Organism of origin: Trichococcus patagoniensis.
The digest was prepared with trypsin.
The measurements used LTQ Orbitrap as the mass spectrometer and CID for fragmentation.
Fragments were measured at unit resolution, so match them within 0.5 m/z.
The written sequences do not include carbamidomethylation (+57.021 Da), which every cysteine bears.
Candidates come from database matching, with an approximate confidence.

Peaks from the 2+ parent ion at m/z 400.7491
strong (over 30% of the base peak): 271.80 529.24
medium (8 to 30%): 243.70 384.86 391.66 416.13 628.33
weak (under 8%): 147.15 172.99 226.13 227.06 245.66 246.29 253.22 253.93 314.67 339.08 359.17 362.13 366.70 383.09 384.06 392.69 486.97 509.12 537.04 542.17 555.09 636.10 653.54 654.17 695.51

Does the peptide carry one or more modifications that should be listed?
No, nothing to report.

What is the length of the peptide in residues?
A total of 8 residues.

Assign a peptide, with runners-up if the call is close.
DGVIGIVK
Conf.: very strong, 99%
Next best: none close

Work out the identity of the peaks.
147.15,y1
172.99,b2
243.70,a3
246.29,y2
253.93,b3-H2O
271.80,b3
314.67,y6 2+
359.17,y3
384.86,b4
391.66,prec-H2O 2+
416.13,y4
529.24,y5
537.04,b6-H2O
555.09,b6
628.33,y6
636.10,b7-H2O
654.17,b7